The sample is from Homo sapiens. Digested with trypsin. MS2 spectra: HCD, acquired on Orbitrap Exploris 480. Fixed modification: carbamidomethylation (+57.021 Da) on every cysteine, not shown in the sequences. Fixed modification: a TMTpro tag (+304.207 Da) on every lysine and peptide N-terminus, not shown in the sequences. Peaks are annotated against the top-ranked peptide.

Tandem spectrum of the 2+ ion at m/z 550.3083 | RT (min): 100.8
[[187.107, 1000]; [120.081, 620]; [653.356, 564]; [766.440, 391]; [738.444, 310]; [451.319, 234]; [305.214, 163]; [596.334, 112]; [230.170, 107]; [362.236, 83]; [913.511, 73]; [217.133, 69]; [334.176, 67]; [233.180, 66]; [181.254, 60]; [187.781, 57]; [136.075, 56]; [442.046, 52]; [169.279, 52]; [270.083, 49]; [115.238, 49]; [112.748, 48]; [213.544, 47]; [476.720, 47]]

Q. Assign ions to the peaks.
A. immonium F 120.081, y2 187.107, tag ion 305.214, y3 334.176, b1 362.236, b3 596.334, b4 653.356, a5 738.444, b5 766.440, b6 913.511

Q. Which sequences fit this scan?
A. GFSGIFPA
Estimated confidence: 0.98

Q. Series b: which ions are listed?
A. b1, b3, b4, b5 and b6.

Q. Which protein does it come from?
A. Laminin subunit beta-2 (LAMB2, P55268), residues 1179 to 1186.

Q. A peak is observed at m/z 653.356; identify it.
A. m/z 653.356 is identified as b4, representing the first 4 residues (GFSG), charge 1+.